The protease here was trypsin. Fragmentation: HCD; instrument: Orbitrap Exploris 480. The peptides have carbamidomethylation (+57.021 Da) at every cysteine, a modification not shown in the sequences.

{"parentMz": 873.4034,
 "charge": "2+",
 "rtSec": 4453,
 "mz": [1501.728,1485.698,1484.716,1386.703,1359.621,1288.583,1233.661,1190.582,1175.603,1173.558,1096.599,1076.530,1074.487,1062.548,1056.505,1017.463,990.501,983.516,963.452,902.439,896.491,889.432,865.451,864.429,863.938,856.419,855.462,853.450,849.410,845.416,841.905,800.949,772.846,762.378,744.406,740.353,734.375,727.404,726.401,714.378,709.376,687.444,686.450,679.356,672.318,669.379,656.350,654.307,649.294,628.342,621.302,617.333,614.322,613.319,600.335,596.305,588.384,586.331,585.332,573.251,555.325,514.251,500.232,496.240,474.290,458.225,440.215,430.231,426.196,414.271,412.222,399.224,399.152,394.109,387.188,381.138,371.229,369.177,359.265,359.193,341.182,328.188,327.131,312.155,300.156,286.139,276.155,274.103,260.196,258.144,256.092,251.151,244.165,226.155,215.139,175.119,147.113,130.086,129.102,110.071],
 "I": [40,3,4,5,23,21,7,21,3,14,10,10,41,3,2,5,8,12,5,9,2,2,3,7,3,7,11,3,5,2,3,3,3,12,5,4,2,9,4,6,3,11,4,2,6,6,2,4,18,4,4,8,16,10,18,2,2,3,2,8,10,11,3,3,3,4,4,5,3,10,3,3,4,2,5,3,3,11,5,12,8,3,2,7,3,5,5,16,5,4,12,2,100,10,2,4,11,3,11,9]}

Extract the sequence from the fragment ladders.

Precursor m/z 873.4034 at 2+ works out to 1744.792 Da neutral mass.

y ions, from the C-terminus, starting at water plus a proton (19.018):
y1 147.113: +128.095 = K
y2 276.155: +129.042 = E
y ion 600.335: +324.180 = unidentified residues
y ion 714.378: +114.043 = N
y ion 845.416: +131.038 = M
y ion 902.439: +57.023 = G
y ion 1017.463: +115.024 = D
y ion 1074.487: +57.024 = G
y ion 1173.558: +99.071 = V
y ion 1288.583: +115.025 = D
y ion 1359.621: +71.038 = A
Last y -> MH+ (whole peptide): 386.18 = unidentified residues

b series (read from the N-terminus; start 1.007, a proton):
b ion 274.103: +273.096 = tentatively C(+57.02) + L/I, or S + W, order unknown
b ion 387.188: +113.085 = L/I
b ion 458.225: +71.037 = A
b ion 573.251: +115.026 = D
b ion 672.318: +99.067 = V

The steps fix (273.096 Da)LADVGDGMN(324.180 Da)EK, where a mass stands for residues that they leave open. Any L could be I.

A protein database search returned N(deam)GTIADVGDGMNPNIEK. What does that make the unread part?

- N(deam)GT: calculated 273.096, observed 273.096
- PNI: calculated 324.180, observed 324.180
Peptide mass: 1744.794 Da (calculated).

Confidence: high, 98%
Peak annotations: y1 +K (147.113); y2 +E (276.155); y5 +PNI (600.335); y6 +N (714.378); y7 +M (845.416); y8 +G (902.439); y9 +D (1017.463); y10 +G (1074.487); y11 +V (1173.558); y12 +D (1288.583); y13 +A (1359.621); b3 +N(deam)GT (274.103); b4 +I (387.188); b5 +A (458.225); b6 +D (573.251); b7 +V (672.318); y1-H2O (129.102); y1-NH3 (130.086); y2-H2O (258.144); y3-H2O (371.229); y9-H2O^2 (500.232); b3-H2O (256.092); b4-H2O (369.177); b5-H2O (440.215); b7-H2O (654.307); a4 (359.193); a5 (430.231); internal-ADV (286.139); internal-IAD (300.156); internal-IADV (399.224)